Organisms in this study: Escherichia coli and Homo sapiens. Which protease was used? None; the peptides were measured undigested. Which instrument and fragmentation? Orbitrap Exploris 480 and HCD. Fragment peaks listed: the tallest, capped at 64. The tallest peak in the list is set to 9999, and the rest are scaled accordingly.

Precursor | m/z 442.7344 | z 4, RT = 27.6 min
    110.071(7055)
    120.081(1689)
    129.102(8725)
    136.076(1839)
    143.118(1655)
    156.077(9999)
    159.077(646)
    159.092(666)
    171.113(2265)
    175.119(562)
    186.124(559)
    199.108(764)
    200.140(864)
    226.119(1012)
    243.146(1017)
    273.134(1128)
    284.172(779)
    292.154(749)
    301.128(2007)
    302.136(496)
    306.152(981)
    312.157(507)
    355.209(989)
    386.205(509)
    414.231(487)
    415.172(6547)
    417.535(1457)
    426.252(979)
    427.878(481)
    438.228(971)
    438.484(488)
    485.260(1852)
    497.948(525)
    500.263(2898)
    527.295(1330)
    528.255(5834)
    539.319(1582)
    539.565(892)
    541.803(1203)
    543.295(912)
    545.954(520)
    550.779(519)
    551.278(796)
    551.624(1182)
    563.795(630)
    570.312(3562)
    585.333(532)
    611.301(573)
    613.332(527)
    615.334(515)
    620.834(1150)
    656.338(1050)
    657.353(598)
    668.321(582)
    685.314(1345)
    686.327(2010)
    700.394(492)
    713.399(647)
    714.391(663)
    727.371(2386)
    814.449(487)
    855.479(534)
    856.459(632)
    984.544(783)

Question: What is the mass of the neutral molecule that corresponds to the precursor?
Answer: 1766.908 Da, which is the difference m/z − 1.00728 multiplied by 4.

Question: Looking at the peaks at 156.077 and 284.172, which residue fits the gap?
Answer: The separation is 128.095, consistent with lysine (K) at residue mass 128.095.

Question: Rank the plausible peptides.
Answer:
1) HYGGLTGLNKAETAAKH 99%

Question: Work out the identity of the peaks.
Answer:
* 156.077 = y1
* 284.172 = y2
* 355.209 = y3
* 426.252 = y4
* 527.295 = y5
* 656.338 = y6
* 727.371 = y7
* 855.479 = y8
* 485.260 = y9 2+
* 541.803 = y10 2+
* 570.312 = y11 2+
* 620.834 = y12 2+
* 414.231 = y12 3+
* 301.128 = b2
* 415.172 = b4
* 528.255 = b5
* 686.327 = b7
* 611.301 = b6-H2O
* 306.152 = b6-H2O 2+
* 668.321 = b7-H2O
* 273.134 = a2
* 500.263 = a5
* 438.228 = prec-H2O 4+
* 438.484 = prec-NH3 4+
* 143.118 = int. GL-CO
* 159.077 = int. TG
* 171.113 = int. GL
* 200.140 = int. KA
* 243.146 = int. NK
* 302.136 = int. AET
* 386.205 = int. TGLN
* 110.071 = imm. H
* 136.076 = imm. Y

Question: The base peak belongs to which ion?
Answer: The identity of the m/z 156.077 peak is y1: the last residue (H), charge 1+.

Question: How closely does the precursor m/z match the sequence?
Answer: From the calculated m/z, 442.7339, an error of +1.2 ppm follows.